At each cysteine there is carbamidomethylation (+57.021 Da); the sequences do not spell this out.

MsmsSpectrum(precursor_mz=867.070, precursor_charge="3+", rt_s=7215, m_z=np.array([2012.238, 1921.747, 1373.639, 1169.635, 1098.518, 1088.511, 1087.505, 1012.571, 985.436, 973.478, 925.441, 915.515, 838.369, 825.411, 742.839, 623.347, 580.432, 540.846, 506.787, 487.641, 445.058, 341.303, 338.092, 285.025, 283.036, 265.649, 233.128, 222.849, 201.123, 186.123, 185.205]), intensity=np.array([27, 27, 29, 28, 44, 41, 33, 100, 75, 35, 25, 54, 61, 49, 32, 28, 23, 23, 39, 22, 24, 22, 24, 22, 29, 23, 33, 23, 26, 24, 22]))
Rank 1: HGAQLSEDFIQGTQDFSDTSFIR
Match confidence: good, 90%
Calculated monoisotopic mass: 2598.1987 Da; Matched intensity: 37%; Bonds covered: 7 of 22; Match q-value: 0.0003; From protein: Angiotensinogen (AGT, A0A671TR53); Precursor neutral mass: 2598.188 Da; Order taken from the database: H1-D8, G12-Q14, D15-F16, S17-D18, T19-R23
Fragment matches: 985.436 b9 | 838.369 b8 | 825.411 y7 | 1098.518 b10 | 1088.511 y9+i | 1087.505 y9 | 742.839 y13-NH3²⁺ | 1373.639 y12 | 623.347 y5

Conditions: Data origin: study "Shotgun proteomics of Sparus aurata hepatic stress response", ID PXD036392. Origin (species): Sparus aurata. Sample conditions: material: liver; trial: overcrowding; time: 54 days. Digestion was done with trypsin. The mass spectrometer used for acquisition was Q Exactive.